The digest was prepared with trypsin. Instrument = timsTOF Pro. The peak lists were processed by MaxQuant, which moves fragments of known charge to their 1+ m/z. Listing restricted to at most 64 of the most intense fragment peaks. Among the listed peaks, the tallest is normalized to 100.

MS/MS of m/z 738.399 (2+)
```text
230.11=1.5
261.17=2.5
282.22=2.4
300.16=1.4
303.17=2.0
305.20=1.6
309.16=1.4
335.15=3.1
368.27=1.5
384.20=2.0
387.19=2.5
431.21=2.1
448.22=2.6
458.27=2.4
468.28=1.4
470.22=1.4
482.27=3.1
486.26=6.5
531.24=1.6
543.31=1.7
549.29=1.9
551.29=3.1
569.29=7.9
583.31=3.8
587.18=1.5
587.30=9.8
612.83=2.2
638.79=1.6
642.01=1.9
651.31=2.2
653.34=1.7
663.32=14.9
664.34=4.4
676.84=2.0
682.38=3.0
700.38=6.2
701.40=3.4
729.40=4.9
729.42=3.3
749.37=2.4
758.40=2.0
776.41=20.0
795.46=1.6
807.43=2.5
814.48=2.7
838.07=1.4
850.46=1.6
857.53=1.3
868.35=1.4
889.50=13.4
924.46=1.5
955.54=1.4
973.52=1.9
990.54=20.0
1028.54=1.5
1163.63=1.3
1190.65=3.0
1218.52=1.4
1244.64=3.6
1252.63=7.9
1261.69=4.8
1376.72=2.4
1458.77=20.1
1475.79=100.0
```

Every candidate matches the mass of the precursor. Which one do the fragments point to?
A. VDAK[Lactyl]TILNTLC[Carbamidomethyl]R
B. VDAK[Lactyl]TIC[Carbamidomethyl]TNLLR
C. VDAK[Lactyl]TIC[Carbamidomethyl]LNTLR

A, namely VDAK[Lactyl]TILNTLC[Carbamidomethyl]R. Matching the b and y ions to the spectrum gives 12 for A, 9 for B and 10 for C.

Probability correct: 0.90
Assignments:
ion	m/z
y(2)	335.15
DAK[Lactyl] internal	387.19
y(3)-NH3	431.21
b(4)	486.26
y(4)	549.29
b(5)-H2O	569.29
b(5)	587.30
y(5)	663.32
b(6)-H2O	682.38
b(6)	700.38
precursor-H2O 2+	729.40
y(6)-H2O	758.40
y(6)	776.41
b(7)-H2O	795.46
y(7)	889.50
y(8)-NH3	973.52
y(8)	990.54
y(9)	1190.65
y(10)-NH3	1244.64
y(10)	1261.69
y(11)	1376.72
precursor	1475.79